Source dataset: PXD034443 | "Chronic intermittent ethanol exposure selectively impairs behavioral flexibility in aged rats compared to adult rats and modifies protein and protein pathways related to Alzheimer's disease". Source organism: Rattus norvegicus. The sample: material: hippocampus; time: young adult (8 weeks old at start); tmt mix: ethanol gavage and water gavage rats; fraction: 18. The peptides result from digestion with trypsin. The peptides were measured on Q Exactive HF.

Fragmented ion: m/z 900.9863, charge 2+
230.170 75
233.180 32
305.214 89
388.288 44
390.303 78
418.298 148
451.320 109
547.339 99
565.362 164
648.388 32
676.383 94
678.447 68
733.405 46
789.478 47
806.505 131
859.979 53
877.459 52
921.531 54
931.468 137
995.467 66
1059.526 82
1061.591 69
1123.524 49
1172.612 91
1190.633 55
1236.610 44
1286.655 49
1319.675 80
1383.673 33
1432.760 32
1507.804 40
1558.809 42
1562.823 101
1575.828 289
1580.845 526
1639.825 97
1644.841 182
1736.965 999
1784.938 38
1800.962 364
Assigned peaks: 305.21 tag ion, 390.30 a1, 418.30 b1, 451.32 y1, 547.34 b2, 565.36 y2, 648.39 a3, 676.38 b3, 678.45 y3, 733.41 b4, 789.48 y4-NH3, 806.51 y4, 921.53 y5, 931.47 b6-CH4SO, 995.47 b6, 1059.53 b7-CH4SO, 1061.59 y7-CH4SO, 1123.52 b7, 1172.61 b8-CH4SO, 1190.63 y8-CH4SO, 1236.61 b8, 1286.66 b9-CH4SO, 1319.68 y9-CH4SO, 1383.67 y9, 1800.96 precursor
Rank 1: [+304.2071]-IEEGM[+15.9949]DQINK[+304.2071]
Assignment confidence: near certain
Other contenders: none close
Mods: a TMTpro tag on the N-terminus, oxidation on M5 and a TMTpro tag on K10
Calculated monoisotopic mass: 1799.9584 Da
Explained intensity: 47%
Bond coverage: 9 of 9
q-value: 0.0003
Observed mass: 1799.958 Da